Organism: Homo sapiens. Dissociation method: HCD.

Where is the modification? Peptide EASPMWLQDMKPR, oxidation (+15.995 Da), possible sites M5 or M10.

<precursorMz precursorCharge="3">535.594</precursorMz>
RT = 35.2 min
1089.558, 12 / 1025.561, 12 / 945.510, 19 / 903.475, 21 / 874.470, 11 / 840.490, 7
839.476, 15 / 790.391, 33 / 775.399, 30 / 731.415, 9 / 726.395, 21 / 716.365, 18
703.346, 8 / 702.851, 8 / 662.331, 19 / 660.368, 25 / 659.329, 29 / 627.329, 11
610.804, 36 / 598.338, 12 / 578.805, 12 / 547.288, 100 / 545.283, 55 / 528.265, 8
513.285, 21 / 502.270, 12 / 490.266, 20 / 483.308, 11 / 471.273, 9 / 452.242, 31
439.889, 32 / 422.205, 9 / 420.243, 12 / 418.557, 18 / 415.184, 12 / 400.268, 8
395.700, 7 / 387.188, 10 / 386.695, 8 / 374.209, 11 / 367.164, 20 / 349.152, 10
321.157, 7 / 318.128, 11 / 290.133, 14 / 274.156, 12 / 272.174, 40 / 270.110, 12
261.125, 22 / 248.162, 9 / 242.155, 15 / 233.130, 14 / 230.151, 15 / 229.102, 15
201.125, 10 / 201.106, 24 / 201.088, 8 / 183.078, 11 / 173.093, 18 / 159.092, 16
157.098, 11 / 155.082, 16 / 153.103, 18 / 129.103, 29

The fragment evidence, y7²⁺ at 452.242, y8²⁺ at 545.283 and y6 at 790.391, agrees with M10 but not with M5. It is on M10, making the peptide EASPMWLQDM(ox)KPR.

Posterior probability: 0.99
Fragment matches: {"545.283": "y8²⁺", "272.174": "y2", "610.804": "y9²⁺", "790.391": "y6", "439.889": "y10³⁺", "452.242": "y7²⁺", "659.329": "y10²⁺", "513.285": "y8-CH4SO²⁺", "903.475": "y7", "726.395": "y6-CH4SO", "367.164": "b4-H2O", "662.331": "y5", "173.093": "a2", "159.092": "imm. W", "839.476": "y7-CH4SO", "242.155": "y4-CH4SO²⁺", "598.338": "y5-CH4SO", "1089.558": "y8", "578.805": "y9-CH4SO²⁺", "270.110": "b3-H2O", "1025.561": "y8-CH4SO", "420.243": "y7-CH4SO²⁺", "274.156": "y4²⁺", "415.184": "internal PMW", "627.329": "y10-CH4SO²⁺", "483.308": "y4-CH4SO", "183.078": "b2-H2O", "387.188": "y6-NH3²⁺", "400.268": "y3", "201.088": "b2", "528.265": "internal PMWL", "386.695": "y6-H2O²⁺", "702.851": "y11²⁺", "395.700": "y6²⁺"}